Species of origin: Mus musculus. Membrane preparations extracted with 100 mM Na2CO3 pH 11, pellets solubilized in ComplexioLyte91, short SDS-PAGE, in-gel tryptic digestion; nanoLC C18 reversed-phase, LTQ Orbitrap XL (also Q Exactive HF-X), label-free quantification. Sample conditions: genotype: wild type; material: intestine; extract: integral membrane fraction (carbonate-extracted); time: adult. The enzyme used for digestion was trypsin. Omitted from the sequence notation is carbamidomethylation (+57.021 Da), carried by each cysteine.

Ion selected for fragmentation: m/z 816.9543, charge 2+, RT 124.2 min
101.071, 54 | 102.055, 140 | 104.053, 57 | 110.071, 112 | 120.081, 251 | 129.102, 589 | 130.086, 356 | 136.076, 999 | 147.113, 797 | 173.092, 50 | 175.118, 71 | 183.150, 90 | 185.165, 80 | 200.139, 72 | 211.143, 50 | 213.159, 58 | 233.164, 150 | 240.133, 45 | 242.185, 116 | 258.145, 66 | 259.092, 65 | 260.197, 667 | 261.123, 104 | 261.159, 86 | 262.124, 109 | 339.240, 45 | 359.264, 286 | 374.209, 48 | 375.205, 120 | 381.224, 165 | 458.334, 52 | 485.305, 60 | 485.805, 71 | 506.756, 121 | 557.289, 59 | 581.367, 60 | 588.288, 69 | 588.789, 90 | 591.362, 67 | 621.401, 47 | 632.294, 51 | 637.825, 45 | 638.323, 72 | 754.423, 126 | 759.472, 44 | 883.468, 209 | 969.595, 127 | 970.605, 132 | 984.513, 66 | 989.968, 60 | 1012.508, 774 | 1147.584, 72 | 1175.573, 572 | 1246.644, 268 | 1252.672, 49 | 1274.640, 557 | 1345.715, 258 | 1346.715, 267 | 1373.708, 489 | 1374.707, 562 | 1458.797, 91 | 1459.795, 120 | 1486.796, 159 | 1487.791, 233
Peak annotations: immonium Q 101.071; immonium E 102.055; y1-H2O 129.102; y1-NH3 130.086; immonium Y 136.076; y1 147.113; int(PL-CO) 183.150; int(VL-CO) 185.165; int(PL) 211.143; int(VL) 213.159; y2-H2O 242.185; int(EE) 259.092; y2 260.197; y3 359.264; int(PLY) 374.209; b3 381.224; y4 458.334; b8^2 506.756; b9^2 588.288; b9^2 iso1 588.789; b5 591.362; y5 621.401; int(PLYEE) 632.294; b10^2 637.825; b6 754.423; b7 883.468; a8 984.513; b8 1012.508; a9 1147.584; b9 1175.573; a10 1246.644; y10 1252.672; b10 1274.640; a11 1345.715; a11 iso1 1346.715; b11 1373.708; b11 iso1 1374.707; a12 1458.797; a12 iso1 1459.795; b12 1486.796; b12 iso1 1487.791
Best match: (pyro)-QLRPLYEEYVVLK (prob. 99%)
Calculated mass: 1631.8923 Da
Error: +1.1 ppm
Bond coverage: 9 of 12
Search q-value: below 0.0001
Protein: Angiotensin-converting enzyme 2 (Ace2, Q8R0I0)
Protein positions: 175-187
Residues whose order the peaks leave open: Q1-R3, P4-L5